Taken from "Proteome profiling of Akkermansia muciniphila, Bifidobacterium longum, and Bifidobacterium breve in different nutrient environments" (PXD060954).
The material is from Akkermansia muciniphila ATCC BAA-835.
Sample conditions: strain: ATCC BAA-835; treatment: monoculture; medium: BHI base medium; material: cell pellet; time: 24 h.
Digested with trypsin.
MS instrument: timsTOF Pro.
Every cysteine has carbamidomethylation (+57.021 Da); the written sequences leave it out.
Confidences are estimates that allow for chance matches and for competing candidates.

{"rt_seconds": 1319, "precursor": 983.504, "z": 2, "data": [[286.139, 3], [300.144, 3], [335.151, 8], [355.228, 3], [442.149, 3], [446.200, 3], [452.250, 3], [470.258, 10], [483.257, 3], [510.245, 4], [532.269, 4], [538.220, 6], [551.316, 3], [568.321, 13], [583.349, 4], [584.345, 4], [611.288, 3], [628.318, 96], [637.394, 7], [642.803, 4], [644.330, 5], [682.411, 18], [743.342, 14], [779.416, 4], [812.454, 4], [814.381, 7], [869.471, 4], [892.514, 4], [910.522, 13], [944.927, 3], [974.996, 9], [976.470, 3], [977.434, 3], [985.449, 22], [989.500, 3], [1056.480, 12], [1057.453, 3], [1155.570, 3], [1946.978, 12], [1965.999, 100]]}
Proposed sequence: ALGLDLVEVAGNADPPVCR
Est. probability: 99%
Other candidates: none found
Explained intensity: 77%; Bond coverage: 11 of 18; From protein: Translation initiation factor IF-3 (infC, B2UMJ5); Taxon: Akkermansia muciniphila; Measured neutral mass: 1964.993 Da
Ions assigned: 286.139 int. GLD; 335.151 y2; 355.228 b4; 452.250 b5-H2O; 470.258 b5; 583.349 b6; 611.288 y5-NH3; 628.318 y5; 642.803 y12²⁺; 682.411 b7; 743.342 y6; 814.381 y7; 892.514 b9-H2O; 910.522 b9; 974.996 p-NH3²⁺; 985.449 y9; 1056.480 y10; 1155.570 y11; 1965.999 p